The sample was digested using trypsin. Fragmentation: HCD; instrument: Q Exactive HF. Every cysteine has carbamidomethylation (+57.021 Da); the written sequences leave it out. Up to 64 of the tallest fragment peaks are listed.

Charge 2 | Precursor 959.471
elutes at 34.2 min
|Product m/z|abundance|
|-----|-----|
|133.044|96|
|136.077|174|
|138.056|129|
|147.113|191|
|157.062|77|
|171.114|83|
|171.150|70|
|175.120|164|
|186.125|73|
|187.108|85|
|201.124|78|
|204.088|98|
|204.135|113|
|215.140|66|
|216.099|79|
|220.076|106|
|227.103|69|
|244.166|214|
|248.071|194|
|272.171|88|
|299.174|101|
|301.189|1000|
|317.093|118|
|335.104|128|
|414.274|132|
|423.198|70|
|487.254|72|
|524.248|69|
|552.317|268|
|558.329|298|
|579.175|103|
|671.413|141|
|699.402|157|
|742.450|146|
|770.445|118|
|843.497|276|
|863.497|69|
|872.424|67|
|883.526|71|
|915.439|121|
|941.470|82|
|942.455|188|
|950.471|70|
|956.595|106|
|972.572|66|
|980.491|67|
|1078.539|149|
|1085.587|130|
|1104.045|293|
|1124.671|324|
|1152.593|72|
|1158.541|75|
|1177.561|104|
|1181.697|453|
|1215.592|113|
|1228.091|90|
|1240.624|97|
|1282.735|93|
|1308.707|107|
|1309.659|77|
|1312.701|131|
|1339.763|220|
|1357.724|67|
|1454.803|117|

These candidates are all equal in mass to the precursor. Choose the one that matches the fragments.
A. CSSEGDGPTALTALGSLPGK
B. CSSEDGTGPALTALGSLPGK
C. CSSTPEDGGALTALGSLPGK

Candidate B.

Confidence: 0.99
Fragment matches: 133.044 -> a1; 147.113 -> y1; 171.114 -> int(LG); 186.125 -> y2-H2O; 187.108 -> y2-NH3; 201.124 -> int(SL); 204.135 -> y2; 215.140 -> int(LT); 216.099 -> int(GTG); 220.076 -> a2; 248.071 -> b2; 301.189 -> y3; 317.093 -> b3-H2O; 335.104 -> b3; 414.274 -> y4; 558.329 -> y6; 579.175 -> b5; 671.413 -> y7; 742.450 -> y8; 843.497 -> y9; 950.471 -> precursor-H2O++; 1124.671 -> y12; 1181.697 -> y13; 1282.735 -> y14; 1339.763 -> y15; 1454.803 -> y16